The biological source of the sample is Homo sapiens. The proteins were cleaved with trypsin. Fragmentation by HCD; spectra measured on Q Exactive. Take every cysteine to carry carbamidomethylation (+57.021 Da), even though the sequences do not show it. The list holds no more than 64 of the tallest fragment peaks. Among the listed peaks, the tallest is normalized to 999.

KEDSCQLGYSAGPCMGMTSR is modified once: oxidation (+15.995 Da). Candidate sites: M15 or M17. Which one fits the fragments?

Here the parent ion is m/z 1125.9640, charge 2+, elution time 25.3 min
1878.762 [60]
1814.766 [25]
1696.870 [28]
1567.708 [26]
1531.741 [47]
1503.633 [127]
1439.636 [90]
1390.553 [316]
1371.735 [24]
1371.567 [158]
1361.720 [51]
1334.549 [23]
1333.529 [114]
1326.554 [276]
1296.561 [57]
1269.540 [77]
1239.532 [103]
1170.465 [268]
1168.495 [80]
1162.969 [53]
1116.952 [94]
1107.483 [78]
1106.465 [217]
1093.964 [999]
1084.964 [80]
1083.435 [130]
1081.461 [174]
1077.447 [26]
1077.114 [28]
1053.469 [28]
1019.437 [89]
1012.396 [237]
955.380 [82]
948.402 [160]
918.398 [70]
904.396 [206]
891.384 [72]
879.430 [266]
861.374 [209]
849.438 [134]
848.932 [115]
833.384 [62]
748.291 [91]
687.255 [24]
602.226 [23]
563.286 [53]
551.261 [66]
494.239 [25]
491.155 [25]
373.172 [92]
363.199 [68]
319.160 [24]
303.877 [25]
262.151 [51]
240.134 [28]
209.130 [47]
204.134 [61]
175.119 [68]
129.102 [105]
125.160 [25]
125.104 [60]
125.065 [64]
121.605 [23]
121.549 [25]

Ion evidence (y4 at 494.239 and y5 at 551.261) fits M15, not M17. With the modification at M15, the peptide reads KEDSCQLGYSAGPCM(ox)GMTSR.

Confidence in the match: confident, 99%
Peaks accounted for: 175.119: y1 | 240.134: b2-H2O | 262.151: y2 | 363.199: y3 | 373.172: b3 | 491.155: int. DSCQ | 494.239: y4 | 551.261: y5 | 602.226: b5-H2O | 748.291: b6 | 833.384: a7 | 861.374: b7 | 891.384: y8-CH4SO | 918.398: b8 | 948.402: y9-CH4SO | 955.380: y8 | 1012.396: y9 | 1019.437: y10-CH4SO | 1053.469: a9 | 1081.461: b9 | 1083.435: y10 | 1093.964: parent-CH4SO^2 | 1106.465: y11-CH4SO | 1116.952: parent-H2O^2 | 1168.495: b10 | 1170.465: y11 | 1239.532: b11 | 1269.540: y12-CH4SO | 1296.561: b12 | 1326.554: y13-CH4SO | 1333.529: y12 | 1390.553: y13 | 1439.636: y14-CH4SO | 1503.633: y14 | 1567.708: y15-CH4SO | 1814.766: y17-CH4SO | 1878.762: y17